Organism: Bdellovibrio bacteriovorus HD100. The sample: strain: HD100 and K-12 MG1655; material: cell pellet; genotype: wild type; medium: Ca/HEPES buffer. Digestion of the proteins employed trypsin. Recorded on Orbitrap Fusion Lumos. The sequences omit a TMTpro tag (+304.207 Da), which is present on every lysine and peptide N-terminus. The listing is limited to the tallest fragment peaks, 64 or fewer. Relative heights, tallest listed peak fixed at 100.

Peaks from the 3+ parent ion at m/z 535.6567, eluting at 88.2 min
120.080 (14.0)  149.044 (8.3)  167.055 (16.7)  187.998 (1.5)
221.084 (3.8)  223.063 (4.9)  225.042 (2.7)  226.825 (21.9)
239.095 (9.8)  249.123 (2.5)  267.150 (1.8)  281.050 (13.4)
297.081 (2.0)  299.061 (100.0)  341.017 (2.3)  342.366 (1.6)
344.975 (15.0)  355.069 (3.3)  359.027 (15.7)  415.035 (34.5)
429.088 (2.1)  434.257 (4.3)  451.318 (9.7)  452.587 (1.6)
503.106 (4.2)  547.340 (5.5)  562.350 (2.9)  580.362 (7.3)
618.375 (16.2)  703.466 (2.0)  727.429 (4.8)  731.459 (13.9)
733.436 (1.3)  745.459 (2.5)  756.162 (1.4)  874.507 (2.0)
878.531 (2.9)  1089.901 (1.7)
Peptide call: ELALFFEK 0.99
PTMs: only the fixed ones
Molecular formula: C65[13C]14H123N11[15N]4O19
Calculated monoisotopic mass: 1603.9471 Da
Intensity explained: 24%
Cleavages seen: 7 of 7
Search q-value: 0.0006
Taxon: Bdellovibrio bacteriovorus
Neutral mass: 1603.948 Da
Order not shown by the fragments: none
Explained peaks: b3 = 618.375; F immonium = 120.080; b4 = 731.459; y1 = 451.318; y2 = 580.362; b2 = 547.340; y3 = 727.429; b1 = 434.257; y2-H2O = 562.350; b5 = 878.531; a4 = 703.466; y4 = 874.507